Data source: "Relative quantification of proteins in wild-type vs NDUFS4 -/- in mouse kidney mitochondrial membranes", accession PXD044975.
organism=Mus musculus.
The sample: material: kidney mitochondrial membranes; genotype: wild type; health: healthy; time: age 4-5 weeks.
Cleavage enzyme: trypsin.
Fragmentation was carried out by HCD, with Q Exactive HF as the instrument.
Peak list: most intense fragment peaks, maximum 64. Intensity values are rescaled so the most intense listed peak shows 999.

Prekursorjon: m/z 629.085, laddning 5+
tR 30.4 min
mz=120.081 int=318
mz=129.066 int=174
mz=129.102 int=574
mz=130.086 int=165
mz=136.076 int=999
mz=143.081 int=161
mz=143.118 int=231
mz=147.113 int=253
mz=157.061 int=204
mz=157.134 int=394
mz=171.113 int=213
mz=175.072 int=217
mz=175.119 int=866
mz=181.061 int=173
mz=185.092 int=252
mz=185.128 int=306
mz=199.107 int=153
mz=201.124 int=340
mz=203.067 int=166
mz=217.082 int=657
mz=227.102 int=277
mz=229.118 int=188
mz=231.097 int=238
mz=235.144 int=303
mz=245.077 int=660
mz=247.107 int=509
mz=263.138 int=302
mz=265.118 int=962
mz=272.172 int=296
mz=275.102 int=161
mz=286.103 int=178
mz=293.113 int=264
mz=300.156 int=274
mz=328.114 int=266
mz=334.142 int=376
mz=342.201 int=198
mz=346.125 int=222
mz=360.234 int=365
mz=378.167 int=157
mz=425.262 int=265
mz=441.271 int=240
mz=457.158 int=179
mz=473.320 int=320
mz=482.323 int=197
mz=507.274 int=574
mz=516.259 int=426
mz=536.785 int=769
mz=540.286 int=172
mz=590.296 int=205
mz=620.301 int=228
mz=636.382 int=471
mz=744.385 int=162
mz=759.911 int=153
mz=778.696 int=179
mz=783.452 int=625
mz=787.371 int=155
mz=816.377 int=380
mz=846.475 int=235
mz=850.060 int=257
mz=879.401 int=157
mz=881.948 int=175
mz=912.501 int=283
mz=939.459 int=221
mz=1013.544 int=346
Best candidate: EYVN[Deamidated]STSEESHDEDEIRPVQQQDLHR 0.40; else none of these 0.60
Fragment ions:
mz=120.081 int=318 = none
mz=129.066 int=174 = none
mz=129.102 int=574 = none
mz=130.086 int=165 = none
mz=136.076 int=999 = imm. Y
mz=143.081 int=161 = none
mz=143.118 int=231 = none
mz=147.113 int=253 = none
mz=157.061 int=204 = none
mz=157.134 int=394 = none
mz=171.113 int=213 = none
mz=175.072 int=217 = none
mz=175.119 int=866 = y(1)
mz=181.061 int=173 = none
mz=185.092 int=252 = none
mz=185.128 int=306 = none
mz=199.107 int=153 = none
mz=201.124 int=340 = none
mz=203.067 int=166 = none
mz=217.082 int=657 = none
mz=227.102 int=277 = none
mz=229.118 int=188 = none
mz=231.097 int=238 = none
mz=235.144 int=303 = none
mz=245.077 int=660 = none
mz=247.107 int=509 = none
mz=263.138 int=302 = none
mz=265.118 int=962 = a(2)
mz=272.172 int=296 = none
mz=275.102 int=161 = b(2)-H2O
mz=286.103 int=178 = none
mz=293.113 int=264 = b(2)
mz=300.156 int=274 = none
mz=328.114 int=266 = int(SEE-H2O)
mz=334.142 int=376 = none
mz=342.201 int=198 = none
mz=346.125 int=222 = int(SEE)
mz=360.234 int=365 = none
mz=378.167 int=157 = int(YVN[Deamidated])
mz=425.262 int=265 = y(3)
mz=441.271 int=240 = none
mz=457.158 int=179 = none
mz=473.320 int=320 = none
mz=482.323 int=197 = none
mz=507.274 int=574 = none
mz=516.259 int=426 = none
mz=536.785 int=769 = none
mz=540.286 int=172 = y(4)
mz=590.296 int=205 = none
mz=620.301 int=228 = none
mz=636.382 int=471 = none
mz=744.385 int=162 = none
mz=759.911 int=153 = y(12)++
mz=778.696 int=179 = none
mz=783.452 int=625 = none
mz=787.371 int=155 = y(19)+++
mz=816.377 int=380 = y(20)+++
mz=846.475 int=235 = none
mz=850.060 int=257 = y(21)+++
mz=879.401 int=157 = none
mz=881.948 int=175 = y(14)++
mz=912.501 int=283 = none
mz=939.459 int=221 = y(15)++
mz=1013.544 int=346 = none